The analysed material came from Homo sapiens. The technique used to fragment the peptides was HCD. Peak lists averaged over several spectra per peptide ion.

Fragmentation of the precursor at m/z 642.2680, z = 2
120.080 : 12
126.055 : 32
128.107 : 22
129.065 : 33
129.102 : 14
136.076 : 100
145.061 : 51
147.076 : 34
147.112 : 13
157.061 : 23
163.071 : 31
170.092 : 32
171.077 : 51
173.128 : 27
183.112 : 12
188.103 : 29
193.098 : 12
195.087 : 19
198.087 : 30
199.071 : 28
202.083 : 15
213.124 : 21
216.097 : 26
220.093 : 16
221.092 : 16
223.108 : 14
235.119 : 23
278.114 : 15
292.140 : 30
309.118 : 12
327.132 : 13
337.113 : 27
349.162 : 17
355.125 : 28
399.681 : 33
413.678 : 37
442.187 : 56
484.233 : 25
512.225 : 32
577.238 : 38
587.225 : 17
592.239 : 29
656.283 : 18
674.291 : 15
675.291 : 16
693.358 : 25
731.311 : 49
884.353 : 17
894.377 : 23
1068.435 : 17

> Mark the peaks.
163.071 -> y2 +SG; 220.093 -> y3 +G; 577.238 -> y6 +HGY; 674.291 -> y7 +P; 731.311 -> y8 +G; 894.377 -> y9 +Y; 1068.435 -> y11 +SS; 216.097 -> b2 +QS; 145.061 -> y2-H2O; 202.083 -> y3-H2O; 656.283 -> y7-H2O; 198.087 -> b2-H2O; 199.071 -> b2-NH3; 592.239 -> b6-H2O; 413.678 -> b8-H2O^2; 884.353 -> b9-NH3; 442.187 -> b9-H2O^2; 188.103 -> a2; 193.098 -> int YG-CO; 195.087 -> int HG; 221.092 -> int YG; 235.119 -> int PH; 278.114 -> int GYG; 292.140 -> int GPH; 349.162 -> int GPHG; 512.225 -> int PHGYG; 136.076 -> imm Y

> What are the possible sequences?
  QSSSYGPHGYGSG (confidence 99%)

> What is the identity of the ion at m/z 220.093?
m/z 220.093 is identified as y3, representing the last 3 residues (GSG), charge 1+.

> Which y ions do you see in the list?
y2, y3, y6, y7, y8, y9 and y11.